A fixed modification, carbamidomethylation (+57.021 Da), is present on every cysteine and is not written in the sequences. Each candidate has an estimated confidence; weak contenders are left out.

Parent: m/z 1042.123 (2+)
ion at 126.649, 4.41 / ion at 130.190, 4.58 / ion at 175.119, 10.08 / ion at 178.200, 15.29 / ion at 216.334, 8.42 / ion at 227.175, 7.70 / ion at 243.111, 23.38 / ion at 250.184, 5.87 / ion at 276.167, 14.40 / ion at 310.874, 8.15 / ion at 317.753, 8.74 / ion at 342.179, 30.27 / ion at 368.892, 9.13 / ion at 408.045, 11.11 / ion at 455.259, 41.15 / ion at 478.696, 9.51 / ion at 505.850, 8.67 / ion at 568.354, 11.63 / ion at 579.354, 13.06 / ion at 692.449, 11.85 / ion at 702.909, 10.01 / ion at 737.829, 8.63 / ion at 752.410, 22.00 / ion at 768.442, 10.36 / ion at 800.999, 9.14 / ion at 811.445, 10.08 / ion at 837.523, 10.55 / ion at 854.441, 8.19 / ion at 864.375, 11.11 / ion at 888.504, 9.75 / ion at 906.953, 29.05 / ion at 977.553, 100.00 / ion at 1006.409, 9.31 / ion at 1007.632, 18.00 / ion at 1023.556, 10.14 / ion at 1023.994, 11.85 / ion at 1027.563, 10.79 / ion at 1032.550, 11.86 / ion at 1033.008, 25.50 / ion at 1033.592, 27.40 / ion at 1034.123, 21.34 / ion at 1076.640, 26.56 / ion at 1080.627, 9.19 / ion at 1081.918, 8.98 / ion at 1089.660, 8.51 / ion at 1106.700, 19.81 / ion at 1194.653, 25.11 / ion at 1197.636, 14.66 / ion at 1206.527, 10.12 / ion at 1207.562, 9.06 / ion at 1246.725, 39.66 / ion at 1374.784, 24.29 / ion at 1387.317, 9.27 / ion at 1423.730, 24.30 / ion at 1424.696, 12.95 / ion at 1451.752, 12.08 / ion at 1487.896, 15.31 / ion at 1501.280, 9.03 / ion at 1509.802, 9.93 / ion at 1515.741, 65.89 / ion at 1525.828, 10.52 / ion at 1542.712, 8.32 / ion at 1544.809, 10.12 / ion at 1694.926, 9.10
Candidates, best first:
1. GVVNLLLQGLVPKPHLETR: 90%
Elemental formula: C95H163N27O25
Theoretical neutral mass: 2082.2313 Da
Intensity explained: 34%
Observed mass: 2082.231 Da
Fragment annotation: 175.119 (y1), 276.167 (y2), 579.354 (b6-NH3), 752.410 (y6), 837.523 (b8), 977.553 (y8), 1007.632 (b10), 1033.592 (p-NH3++), 1076.640 (y9), 1089.660 (b11-NH3), 1106.700 (b11), 1246.725 (y11), 1374.784 (y12), 1487.896 (y13)

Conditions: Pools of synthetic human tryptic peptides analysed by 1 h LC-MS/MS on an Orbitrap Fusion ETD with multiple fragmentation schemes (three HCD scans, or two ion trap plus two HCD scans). Experimental condition: run type: standard. Fragmentation by HCD. Material: synthetic peptides.